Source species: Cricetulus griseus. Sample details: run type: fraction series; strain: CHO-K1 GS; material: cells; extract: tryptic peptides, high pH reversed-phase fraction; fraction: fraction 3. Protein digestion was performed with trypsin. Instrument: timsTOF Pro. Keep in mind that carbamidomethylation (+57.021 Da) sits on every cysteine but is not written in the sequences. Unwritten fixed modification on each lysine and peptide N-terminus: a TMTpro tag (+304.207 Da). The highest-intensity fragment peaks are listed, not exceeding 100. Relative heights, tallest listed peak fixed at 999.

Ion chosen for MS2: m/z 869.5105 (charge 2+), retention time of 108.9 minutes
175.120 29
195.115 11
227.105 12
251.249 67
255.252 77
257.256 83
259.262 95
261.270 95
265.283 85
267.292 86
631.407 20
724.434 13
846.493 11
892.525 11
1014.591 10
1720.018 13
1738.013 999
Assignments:
175.120,y1
724.434,y6
892.525,y8
631.407,b4
846.493,b7
1014.591,b9
1738.013,parent
Sequences that fit: {"GGVIAGSPAPPELIR": "90%"}
Modified residues: only the fixed ones | Formula: C72[13C]7H133N19[15N]2O22 | Monoisotopic mass: 1737.0110 Da | Precursor mass error: -2.6 ppm | Bonds covered: 4 of 14 | Source protein: Medium-chain acyl-CoA ligase ACSF2, mitochondrial (Acsf2, G3HBE7) | Protein's organism: Cricetulus griseus